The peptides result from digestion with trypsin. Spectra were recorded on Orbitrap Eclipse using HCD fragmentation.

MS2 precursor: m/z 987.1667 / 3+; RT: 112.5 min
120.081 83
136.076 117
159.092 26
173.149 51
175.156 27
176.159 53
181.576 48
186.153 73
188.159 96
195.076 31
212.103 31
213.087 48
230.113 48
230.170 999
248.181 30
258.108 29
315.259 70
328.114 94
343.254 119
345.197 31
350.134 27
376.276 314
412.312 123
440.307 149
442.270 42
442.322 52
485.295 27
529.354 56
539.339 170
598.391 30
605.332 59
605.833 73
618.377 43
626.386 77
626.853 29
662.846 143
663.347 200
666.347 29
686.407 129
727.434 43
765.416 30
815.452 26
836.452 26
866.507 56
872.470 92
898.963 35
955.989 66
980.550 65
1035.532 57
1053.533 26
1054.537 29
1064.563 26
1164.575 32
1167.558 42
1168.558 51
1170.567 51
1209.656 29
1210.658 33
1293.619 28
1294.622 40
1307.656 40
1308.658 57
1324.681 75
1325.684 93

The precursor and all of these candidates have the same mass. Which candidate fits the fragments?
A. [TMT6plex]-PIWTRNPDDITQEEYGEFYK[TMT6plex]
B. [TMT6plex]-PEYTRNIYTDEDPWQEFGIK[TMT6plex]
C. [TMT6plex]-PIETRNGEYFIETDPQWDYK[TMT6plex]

Which one? A, [TMT6plex]-PIWTRNPDDITQEEYGEFYK[TMT6plex]. Totals of matched b and y ions: 17 for A, 1 for B and 3 for C.

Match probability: 0.99
Peaks accounted for:
230.170,tag ion
376.276,y1
663.347,b9(2+) M+1
539.339,y2
440.307,b2
662.846,b9(2+)
686.407,y3
412.312,a2
136.076,imm. Y
328.114,PDD internal
1325.684,b9 M+1
872.470,y5
120.081,imm. F
626.386,b3
1324.681,b9
605.833,b8(2+) M+1
980.550,b6-NH3
605.332,b8(2+)
1308.658,b9-NH3 M+1
1035.532,y6
866.507,b5-NH3
230.113,TQ internal
213.087,PD internal
727.434,b4
442.270,b5(2+)
1167.558,y17(2+)
1307.656,b9-NH3
1294.622,y8 M+1
1210.658,b8 M+1
1164.575,y7
212.103,NP internal
598.391,a3
1209.656,b8
258.108,QE internal
1293.619,y8
350.134,EYG internal
815.452,y4
159.092,imm. W